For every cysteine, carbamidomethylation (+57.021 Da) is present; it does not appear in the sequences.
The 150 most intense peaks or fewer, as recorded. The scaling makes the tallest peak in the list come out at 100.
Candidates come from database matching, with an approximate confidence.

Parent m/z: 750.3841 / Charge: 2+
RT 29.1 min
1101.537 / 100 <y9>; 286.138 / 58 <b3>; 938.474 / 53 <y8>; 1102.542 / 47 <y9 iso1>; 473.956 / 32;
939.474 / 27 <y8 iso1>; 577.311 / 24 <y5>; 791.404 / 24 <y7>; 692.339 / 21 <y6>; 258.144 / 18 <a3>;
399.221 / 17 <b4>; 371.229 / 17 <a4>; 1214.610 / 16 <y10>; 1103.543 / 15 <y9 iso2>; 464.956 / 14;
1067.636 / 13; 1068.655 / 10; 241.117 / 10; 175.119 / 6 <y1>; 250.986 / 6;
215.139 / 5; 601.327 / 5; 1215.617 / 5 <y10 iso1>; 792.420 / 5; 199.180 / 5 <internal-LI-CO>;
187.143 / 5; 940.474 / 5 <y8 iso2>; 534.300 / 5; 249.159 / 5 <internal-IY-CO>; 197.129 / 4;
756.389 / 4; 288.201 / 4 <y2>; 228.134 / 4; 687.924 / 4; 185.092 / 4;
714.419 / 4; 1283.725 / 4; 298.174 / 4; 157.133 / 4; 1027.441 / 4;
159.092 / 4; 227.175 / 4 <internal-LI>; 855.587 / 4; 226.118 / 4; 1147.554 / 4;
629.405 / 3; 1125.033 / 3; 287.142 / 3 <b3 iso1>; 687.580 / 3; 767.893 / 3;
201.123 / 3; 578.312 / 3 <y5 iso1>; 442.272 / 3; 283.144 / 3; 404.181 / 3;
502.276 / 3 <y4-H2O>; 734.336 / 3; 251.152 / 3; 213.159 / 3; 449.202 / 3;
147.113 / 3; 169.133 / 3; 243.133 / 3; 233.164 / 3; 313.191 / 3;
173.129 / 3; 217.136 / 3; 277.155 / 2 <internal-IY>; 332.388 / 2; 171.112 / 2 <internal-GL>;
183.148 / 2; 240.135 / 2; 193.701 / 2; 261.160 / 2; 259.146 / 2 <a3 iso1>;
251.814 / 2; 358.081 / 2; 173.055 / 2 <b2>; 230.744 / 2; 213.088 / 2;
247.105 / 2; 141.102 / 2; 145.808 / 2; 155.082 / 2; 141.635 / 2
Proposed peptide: N[Deamidated]GLIYFVDGTMIR
Probability: 99%
Calculated mass: 1498.7490 Da | Error: +3.1 ppm | Order not shown by the fragments: N1-G2, G9-M11

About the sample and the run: Material from Homo sapiens was analysed. Conditions of this sample: strain: HEK293T; material: virus-like particles; genotype: GAG-TANK bait. Proteins were proteolysed with trypsin. Precursor fragmentation: HCD.